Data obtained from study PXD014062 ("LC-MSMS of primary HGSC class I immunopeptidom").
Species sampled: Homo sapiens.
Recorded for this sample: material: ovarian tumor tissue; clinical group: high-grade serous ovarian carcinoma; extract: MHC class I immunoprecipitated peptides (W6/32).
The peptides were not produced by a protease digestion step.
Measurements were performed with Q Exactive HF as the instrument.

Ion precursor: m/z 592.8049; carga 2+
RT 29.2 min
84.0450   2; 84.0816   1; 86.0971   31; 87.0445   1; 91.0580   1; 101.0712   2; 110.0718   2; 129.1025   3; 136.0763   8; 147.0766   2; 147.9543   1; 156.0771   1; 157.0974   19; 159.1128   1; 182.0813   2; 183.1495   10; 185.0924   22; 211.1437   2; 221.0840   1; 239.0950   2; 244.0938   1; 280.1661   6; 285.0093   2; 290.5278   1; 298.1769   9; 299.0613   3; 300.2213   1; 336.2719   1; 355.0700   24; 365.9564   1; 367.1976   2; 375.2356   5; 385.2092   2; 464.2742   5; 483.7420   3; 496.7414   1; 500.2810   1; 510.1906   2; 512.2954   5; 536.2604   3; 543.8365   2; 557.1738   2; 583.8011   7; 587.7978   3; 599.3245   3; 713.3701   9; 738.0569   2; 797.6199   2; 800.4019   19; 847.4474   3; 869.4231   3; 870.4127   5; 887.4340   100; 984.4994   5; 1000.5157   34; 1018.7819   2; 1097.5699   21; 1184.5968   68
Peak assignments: [(86.0971, "imm. L/I"), (110.0718, "imm. H"), (157.0974, "a(2)"), (183.1495, "int PI-CO"), (185.0924, "b(2)"), (211.1437, "int PI"), (280.1661, "b(3)-H2O"), (298.1769, "b(3)"), (367.1976, "b(4)-H2O"), (375.2356, "y(3)"), (385.2092, "b(4)"), (483.7420, "b(9)^2+"), (512.2954, "y(4)"), (583.8011, "prec-H2O^2+"), (599.3245, "y(5)"), (713.3701, "y(6)"), (800.4019, "y(7)"), (869.4231, "y(8)-H2O"), (870.4127, "y(8)-NH3"), (887.4340, "y(8)"), (1000.5157, "y(9)"), (1097.5699, "y(10)"), (1184.5968, "prec")]
ID: SPISSNSHRSL
Confidence: secure
Could also be: n/a
Molecular formula: C48H81N17O18 | Share of listed intensity explained: 80% | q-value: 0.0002 | Species: Homo sapiens | Order not fixed by the main ion series: S10-L11